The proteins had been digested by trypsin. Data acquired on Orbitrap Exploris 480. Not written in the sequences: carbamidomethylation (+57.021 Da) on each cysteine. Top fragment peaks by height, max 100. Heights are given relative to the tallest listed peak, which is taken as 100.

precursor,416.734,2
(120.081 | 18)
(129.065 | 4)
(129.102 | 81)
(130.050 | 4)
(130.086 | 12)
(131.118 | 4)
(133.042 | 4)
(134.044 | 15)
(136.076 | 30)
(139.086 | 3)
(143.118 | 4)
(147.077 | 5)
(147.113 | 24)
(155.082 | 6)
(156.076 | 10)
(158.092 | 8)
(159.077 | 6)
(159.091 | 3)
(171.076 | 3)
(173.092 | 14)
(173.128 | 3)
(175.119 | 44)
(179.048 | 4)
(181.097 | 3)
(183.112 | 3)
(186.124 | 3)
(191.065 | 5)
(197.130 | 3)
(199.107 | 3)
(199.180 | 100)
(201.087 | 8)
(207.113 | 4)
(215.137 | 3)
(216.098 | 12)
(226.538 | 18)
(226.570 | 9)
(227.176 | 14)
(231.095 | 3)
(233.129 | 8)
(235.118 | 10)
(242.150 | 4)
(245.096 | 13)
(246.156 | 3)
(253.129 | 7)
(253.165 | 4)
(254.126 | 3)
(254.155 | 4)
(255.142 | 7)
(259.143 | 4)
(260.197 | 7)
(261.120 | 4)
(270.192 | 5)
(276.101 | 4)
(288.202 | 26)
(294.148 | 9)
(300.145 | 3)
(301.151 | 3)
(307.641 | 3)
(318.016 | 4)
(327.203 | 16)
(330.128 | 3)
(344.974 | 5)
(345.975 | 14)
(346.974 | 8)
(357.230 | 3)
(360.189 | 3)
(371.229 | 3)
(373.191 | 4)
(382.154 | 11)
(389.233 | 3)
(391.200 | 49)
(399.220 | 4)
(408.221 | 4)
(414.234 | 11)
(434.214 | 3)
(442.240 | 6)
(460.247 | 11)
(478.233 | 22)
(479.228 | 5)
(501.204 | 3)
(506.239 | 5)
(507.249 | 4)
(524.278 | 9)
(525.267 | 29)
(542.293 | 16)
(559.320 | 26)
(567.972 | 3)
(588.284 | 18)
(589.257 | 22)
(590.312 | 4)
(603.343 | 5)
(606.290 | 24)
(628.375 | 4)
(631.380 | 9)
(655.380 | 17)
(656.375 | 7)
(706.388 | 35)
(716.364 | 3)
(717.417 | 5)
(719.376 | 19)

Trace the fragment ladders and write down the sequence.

The precursor, m/z 416.734 with charge state 2+, has neutral mass 831.453 Da.

Reading the y ions from the C-terminus, with water plus a proton (19.018) as the start:
y1 147.113: +128.095 = K
y2 294.148: +147.035 = M(+15.99)
y3 391.200: +97.052 = P
y4 478.233: +87.033 = S
y5 606.290: +128.057 = Q
y6 719.376: +113.086 = L/I
How far from the last y ion to MH+? 113.08 = L/I

The peptide matched here is IIQSPM(+15.99)K; its mass is calculated as 831.452 Da. The mass differences alone cannot distinguish L from I.

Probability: 99%
Peaks accounted for:
199.180,a2+
129.102,y1-H2O+
391.200,y3+
606.290,y5+
147.113,y1+
478.233,y4+
719.376,y6+
588.284,y5-H2O+
655.380,y6-CH4SO+
542.293,y5-CH4SO+
327.203,y3-CH4SO+
227.176,b2+
130.086,y1-NH3+
414.234,y4-CH4SO+
294.148,y2+
373.191,y3-H2O+
408.221,p-NH3++
360.189,y6++